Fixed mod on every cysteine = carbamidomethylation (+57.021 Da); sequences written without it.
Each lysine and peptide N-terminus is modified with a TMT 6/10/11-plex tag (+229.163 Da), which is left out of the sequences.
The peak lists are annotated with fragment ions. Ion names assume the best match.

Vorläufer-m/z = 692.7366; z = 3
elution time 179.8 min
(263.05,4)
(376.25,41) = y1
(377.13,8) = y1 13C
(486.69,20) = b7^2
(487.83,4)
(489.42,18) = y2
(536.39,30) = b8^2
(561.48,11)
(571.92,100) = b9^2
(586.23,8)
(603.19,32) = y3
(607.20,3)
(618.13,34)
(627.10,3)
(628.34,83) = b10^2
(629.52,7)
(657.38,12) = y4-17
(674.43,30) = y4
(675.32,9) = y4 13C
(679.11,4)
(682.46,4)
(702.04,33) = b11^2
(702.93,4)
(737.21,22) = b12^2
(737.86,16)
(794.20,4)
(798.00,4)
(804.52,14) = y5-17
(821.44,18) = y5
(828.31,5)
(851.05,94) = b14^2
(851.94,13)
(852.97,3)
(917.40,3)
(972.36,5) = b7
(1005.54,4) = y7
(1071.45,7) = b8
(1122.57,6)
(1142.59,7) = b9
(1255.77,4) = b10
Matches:
1) MSPADQLVALFANLK (prob. 0.99)
PTMs: only the fixed ones | Molecular formula: C89[13C]8H160N20[15N]2O25S | Theoretical neutral mass: 2075.1855 Da | Precursor error: +1.2 ppm | Bond coverage: 8 of 14 | Residues whose order the peaks leave open: M1-L7

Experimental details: Sampled organism(s): Paratrimastix pyriformis. Recorded for this sample: material: cells; tmt channels: differential centrifugation subcellular fractions (LOPIT). Enzyme used for proteolysis: trypsin. Precursors were fragmented using CID; instrument: Orbitrap Fusion. Fragment tolerance: 0.5 m/z.